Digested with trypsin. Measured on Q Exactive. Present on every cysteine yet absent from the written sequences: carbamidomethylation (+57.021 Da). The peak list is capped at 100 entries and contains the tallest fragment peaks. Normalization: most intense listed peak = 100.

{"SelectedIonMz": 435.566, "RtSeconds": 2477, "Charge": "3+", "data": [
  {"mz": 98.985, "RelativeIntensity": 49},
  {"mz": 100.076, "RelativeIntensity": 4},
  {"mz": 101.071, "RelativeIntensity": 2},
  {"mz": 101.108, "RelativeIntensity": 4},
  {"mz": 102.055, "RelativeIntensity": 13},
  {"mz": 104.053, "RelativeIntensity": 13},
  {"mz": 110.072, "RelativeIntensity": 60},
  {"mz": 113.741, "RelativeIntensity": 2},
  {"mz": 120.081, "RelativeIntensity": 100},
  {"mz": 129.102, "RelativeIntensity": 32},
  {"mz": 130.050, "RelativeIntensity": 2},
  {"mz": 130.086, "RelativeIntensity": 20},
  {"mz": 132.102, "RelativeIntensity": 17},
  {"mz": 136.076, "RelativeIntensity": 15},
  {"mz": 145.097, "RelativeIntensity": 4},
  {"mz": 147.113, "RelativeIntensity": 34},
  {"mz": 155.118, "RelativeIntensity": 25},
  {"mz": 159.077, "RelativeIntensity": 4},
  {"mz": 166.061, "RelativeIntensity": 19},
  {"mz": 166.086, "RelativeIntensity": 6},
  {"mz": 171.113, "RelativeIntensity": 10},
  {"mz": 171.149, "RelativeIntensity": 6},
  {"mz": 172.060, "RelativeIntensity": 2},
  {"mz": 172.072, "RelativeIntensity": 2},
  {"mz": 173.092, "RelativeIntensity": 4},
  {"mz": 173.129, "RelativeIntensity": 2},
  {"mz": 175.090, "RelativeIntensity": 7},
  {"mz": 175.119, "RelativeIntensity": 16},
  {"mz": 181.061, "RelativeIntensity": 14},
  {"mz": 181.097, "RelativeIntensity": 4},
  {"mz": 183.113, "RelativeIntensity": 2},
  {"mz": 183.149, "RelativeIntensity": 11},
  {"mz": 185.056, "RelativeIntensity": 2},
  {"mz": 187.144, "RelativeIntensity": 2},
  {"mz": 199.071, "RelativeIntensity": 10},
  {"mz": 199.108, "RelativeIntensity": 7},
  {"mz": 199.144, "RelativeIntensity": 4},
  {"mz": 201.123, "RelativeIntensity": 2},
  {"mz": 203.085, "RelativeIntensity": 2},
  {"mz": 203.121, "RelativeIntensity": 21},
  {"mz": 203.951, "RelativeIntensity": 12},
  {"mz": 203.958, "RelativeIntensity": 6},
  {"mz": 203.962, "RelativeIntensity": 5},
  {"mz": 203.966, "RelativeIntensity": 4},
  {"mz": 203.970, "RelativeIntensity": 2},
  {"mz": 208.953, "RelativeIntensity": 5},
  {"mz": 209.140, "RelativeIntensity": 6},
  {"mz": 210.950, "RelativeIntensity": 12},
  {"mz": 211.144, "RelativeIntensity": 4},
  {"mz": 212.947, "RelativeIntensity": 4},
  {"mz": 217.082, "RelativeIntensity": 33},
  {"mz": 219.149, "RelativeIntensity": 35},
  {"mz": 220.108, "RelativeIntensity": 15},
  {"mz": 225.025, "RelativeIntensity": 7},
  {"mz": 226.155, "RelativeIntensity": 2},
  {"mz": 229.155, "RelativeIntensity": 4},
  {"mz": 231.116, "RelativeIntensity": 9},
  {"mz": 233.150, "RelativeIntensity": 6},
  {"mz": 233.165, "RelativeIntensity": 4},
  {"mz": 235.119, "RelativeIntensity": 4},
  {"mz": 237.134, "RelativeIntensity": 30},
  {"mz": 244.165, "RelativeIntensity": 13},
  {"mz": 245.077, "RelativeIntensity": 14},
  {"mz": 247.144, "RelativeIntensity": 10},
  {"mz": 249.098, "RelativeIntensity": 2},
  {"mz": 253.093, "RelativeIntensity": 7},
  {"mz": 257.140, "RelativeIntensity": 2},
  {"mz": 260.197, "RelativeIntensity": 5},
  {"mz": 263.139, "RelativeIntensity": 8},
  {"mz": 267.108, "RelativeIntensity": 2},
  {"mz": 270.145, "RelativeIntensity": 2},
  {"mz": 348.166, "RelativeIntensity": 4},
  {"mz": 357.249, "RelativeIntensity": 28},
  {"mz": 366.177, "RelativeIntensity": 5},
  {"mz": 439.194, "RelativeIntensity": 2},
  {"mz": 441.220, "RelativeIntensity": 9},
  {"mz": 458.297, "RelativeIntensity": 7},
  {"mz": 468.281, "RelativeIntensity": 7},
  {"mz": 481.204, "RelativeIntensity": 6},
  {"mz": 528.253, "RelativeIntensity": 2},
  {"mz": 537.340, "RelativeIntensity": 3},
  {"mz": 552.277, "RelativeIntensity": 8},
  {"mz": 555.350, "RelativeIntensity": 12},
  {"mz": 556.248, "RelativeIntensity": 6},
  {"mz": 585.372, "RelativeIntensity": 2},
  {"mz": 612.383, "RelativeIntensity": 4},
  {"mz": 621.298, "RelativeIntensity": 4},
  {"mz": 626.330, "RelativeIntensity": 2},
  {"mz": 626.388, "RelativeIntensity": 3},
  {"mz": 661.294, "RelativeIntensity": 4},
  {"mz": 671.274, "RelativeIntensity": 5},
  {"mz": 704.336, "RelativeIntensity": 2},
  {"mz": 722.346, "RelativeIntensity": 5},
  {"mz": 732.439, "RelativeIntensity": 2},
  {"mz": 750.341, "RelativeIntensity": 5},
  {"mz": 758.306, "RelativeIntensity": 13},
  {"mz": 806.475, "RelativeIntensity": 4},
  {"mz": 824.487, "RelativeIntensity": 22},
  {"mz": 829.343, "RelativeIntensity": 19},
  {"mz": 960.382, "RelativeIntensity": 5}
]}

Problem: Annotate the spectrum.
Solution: 147.113: y1 | 260.197: y2 | 357.249: y3 | 458.297: y4 | 555.350: y5 | 626.388: y6 | 824.487: y8 | 245.077: b2 | 481.204: b4 | 750.341: b7 | 129.102: y1-H2O | 130.086: y1-NH3 | 537.340: y5-H2O | 806.475: y8-H2O | 661.294: b6-H2O | 217.082: a2 | 722.346: a7 | 270.145: internal-PTA | 348.166: internal-EVH-H2O | 366.177: internal-EVH | 101.108: imm K | 102.055: imm E | 110.072: imm H

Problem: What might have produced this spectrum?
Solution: {"DEVHPTAPTPLK": "99%"}

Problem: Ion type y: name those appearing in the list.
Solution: y1, y2, y3, y4, y5, y6 and y8.

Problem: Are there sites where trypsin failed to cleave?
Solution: The peptide contains none.

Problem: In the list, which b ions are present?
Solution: b2, b4 and b7.